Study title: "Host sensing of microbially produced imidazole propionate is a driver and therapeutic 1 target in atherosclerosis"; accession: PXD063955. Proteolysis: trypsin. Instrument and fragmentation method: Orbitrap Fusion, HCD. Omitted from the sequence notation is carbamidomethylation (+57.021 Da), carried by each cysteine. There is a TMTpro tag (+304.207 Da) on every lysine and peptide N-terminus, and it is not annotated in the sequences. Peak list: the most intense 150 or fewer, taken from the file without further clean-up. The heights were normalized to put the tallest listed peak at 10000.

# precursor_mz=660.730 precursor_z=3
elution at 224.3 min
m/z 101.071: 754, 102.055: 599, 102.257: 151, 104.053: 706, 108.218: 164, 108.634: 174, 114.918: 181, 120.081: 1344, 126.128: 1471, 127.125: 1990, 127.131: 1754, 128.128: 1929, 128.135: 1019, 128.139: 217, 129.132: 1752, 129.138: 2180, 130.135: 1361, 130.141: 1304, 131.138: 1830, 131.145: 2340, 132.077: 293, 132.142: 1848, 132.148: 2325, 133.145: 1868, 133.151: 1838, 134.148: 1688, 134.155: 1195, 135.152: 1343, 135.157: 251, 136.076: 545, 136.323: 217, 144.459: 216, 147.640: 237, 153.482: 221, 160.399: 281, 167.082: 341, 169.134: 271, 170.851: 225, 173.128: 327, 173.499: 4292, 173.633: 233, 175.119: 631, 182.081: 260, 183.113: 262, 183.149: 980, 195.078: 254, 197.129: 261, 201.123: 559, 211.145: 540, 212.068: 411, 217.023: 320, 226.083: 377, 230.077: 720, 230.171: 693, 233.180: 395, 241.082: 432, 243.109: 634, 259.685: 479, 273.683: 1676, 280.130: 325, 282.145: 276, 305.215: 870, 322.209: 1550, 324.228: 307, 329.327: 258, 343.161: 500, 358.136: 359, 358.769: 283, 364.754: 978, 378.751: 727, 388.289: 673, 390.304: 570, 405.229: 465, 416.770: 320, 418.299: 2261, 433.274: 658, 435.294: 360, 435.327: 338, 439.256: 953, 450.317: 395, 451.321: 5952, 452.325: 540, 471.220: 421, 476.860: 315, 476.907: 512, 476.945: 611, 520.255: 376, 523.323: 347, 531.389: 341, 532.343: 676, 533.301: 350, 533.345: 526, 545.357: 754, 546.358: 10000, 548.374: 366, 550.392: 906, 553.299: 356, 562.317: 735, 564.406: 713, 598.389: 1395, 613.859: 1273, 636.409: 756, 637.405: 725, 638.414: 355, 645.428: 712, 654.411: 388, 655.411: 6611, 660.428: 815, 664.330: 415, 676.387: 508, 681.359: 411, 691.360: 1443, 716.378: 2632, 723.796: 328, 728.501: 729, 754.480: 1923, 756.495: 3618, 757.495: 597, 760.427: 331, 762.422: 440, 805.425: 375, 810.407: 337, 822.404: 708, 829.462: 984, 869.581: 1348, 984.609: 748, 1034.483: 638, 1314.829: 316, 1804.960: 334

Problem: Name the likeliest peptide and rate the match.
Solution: LQPLLDNQVGFK, probability 99%

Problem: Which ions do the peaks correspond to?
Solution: 101.071 Imm-Q, 120.081 Imm-F, 126.128 tag reporter, 127.125 tag reporter, 127.131 tag reporter, 128.128 tag reporter, 128.135 tag reporter, 128.139 tag reporter, 129.132 tag reporter, 129.138 tag reporter, 130.135 tag reporter, 130.141 tag reporter, 131.138 tag reporter, 131.145 tag reporter, 132.142 tag reporter, 132.148 tag reporter, 133.145 tag reporter, 133.151 tag reporter, 134.148 tag reporter, 134.155 tag reporter, 135.152 tag reporter, 135.157 tag reporter, 183.149 int(PL-CO), 211.145 int(PL), 230.077 int(DN), 243.109 int(NQ), 305.215 intact tag, 324.228 int(PLL), 343.161 int(LDN), 358.136 int(DNQ), 390.304 a1+, 418.299 b1+, 439.256 int(PLLD), 451.321 y1+, 452.325 y1+ M+1, 471.220 int(LDNQ), 546.358 b2+, 553.299 int(PLLDN), 598.389 y2+, 637.405 y3-H2O+, 638.414 y3-H2O+ M+1, 655.411 y3+, 681.359 int(PLLDNQ), 728.501 a4+, 754.480 y4+, 756.495 b4+, 757.495 b4+ M+1, 869.581 b5+, 984.609 b6+

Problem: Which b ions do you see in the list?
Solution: b1, b2, b4, b5 and b6.

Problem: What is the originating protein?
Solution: Proteasome subunit beta type-1 (Psmb1, O09061), residues 172 to 183.